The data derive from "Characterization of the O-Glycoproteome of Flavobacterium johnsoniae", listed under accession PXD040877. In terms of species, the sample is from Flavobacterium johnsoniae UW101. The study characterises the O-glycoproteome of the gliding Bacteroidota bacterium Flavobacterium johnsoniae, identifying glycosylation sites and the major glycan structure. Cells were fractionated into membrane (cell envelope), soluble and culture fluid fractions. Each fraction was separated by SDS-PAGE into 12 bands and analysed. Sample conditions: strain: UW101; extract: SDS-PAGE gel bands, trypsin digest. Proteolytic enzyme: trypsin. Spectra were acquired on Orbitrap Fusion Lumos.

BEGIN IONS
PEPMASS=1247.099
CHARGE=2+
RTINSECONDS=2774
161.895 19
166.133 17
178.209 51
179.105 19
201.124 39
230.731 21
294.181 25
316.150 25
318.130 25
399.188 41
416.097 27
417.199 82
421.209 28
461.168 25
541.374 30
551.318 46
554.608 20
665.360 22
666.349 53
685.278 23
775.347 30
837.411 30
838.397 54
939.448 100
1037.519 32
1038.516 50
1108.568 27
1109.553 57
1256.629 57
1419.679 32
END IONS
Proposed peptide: VTTDVAANTSNYFAVTGDN[Deamidated]GSLFK
Confidence: good, 90%
Mods: deamidation on N19 | Molecular formula: C109H165N27O40 | Calculated monoisotopic mass: 2492.1707 Da | Matched intensity: 62% | Backbone bonds with an ion: 11 of 23 | Protein's organism: Flavobacterium johnsoniae | Order not fixed by the main ion series: V1-T2, T3-D4, V5-N11, G17-D18, G20-L22, F23-K24
Matched peaks:
294.18  y2
551.32  y5
666.35  y6
838.40  y8
939.45  y9
1038.52  y10
1109.55  y11
1256.63  y12
1419.68  y13
201.12  b2
417.20  b4
399.19  b4-H2O
316.15  internal-TDV
318.13  internal-TTD